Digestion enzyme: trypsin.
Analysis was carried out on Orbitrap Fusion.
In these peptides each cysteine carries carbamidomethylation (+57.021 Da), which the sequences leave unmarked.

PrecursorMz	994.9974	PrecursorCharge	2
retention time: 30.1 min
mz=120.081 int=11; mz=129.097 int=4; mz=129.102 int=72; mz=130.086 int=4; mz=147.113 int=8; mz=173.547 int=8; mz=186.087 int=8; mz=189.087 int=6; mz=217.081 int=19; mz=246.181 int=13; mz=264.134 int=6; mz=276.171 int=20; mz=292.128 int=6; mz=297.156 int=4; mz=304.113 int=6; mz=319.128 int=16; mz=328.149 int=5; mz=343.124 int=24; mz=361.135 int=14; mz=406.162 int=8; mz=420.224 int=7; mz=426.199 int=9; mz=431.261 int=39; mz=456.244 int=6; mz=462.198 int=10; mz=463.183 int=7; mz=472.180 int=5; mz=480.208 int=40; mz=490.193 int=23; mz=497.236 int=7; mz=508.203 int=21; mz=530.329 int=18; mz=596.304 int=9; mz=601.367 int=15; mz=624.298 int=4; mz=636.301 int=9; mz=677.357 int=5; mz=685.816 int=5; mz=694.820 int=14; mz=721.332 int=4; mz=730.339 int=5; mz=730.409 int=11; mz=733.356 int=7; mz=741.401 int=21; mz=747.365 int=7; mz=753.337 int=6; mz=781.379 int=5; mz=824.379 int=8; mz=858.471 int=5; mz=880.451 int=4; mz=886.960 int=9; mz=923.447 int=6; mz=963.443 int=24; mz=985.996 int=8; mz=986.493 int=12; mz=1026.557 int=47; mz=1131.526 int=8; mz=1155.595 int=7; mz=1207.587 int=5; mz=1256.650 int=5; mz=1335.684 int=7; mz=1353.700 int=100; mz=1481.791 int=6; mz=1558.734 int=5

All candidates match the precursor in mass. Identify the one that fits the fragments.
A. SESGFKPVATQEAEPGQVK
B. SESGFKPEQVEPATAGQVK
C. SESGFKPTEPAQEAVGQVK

The answer is C, SESGFKPTEPAQEAVGQVK. Matching b and y ions: 16 for A, 16 for B and 26 for C.

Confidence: 99%
Fragment matches:
mz,ion
120.081,Imm-F
129.102,y_1-H2O
130.086,y_1-NH3
147.113,y_1
186.087,int GQ
189.087,a_2
217.081,b_2
246.181,y_2
276.171,int FK
292.128,int SGF
297.156,int PAQ
304.113,b_3
328.149,int PTE
343.124,b_4-H2O
361.135,b_4
420.224,int SGFK
426.199,int EPAQ
431.261,y_4
456.244,int KPTE
480.208,a_5
490.193,b_5-H2O
497.236,int PAQEA
508.203,b_5
530.329,y_5
596.304,int PAQEAV
601.367,y_6
624.298,int PTEPAQ
636.301,b_6
677.357,y_13(2+)
685.816,b_13-H2O(2+)
694.820,b_13(2+)
721.332,b_14-H2O(2+)
730.339,b_14(2+)
730.409,y_7
733.356,b_7
741.401,y_14(2+)
858.471,y_8
886.960,y_17(2+)
963.443,b_9
985.996,parent-H2O(2+)
986.493,parent-NH3(2+)
1026.557,y_10
1131.526,b_11
1155.595,y_11
1256.650,y_12
1335.684,y_13-H2O
1353.700,y_13
1481.791,y_14
1558.734,b_15